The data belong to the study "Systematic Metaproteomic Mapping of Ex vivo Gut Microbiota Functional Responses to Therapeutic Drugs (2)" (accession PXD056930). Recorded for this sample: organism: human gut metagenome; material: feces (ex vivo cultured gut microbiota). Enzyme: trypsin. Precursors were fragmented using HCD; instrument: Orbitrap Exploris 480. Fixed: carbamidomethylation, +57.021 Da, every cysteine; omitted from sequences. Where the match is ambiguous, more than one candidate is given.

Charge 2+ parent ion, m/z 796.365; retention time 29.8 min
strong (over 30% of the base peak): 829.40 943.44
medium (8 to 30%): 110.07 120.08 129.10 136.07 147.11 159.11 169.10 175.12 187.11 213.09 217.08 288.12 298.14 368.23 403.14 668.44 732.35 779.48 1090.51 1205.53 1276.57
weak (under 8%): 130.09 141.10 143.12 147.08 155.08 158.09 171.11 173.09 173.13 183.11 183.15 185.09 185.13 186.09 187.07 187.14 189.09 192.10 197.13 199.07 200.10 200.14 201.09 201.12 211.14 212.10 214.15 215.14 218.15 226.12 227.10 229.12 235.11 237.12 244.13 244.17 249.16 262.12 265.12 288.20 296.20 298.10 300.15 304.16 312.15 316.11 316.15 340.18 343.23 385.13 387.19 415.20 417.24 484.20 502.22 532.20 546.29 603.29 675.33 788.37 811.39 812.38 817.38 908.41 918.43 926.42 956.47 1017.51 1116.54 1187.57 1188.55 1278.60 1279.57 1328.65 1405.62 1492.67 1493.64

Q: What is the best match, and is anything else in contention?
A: VSEADFNPGEEIER
Probability correct: 99%

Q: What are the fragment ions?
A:
mz,ion
120.08,immonium F
155.08,internal-PG
158.09,y1-NH3
159.11,a2
169.10,b2-H2O
173.09,internal-EA-CO
175.12,y1
187.07,internal-AD
187.11,b2
189.09,internal-SE-CO
199.07,internal-SE-H2O
201.09,internal-EA
212.10,internal-NP
217.08,internal-SE
262.12,internal-FN
288.12,internal-SEA
298.10,internal-EAD-H2O
298.14,b3-H2O
304.16,y2
316.11,internal-EAD
316.15,b3
387.19,b4
403.14,internal-SEAD
415.20,y7²⁺
417.24,y3
484.20,b5-H2O
502.22,b5
546.29,y4
675.33,y5
732.35,y6
811.39,y7-H2O
812.38,y7-NH3
829.40,y7
926.42,y8-NH3
943.44,y8
1090.51,y9
1205.53,y10
1276.57,y11
1405.62,y12
1492.67,y13

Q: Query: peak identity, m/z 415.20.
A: The annotation at m/z 415.20 is y7²⁺, which stands for the last 7 residues (PGEEIER), charge 2+.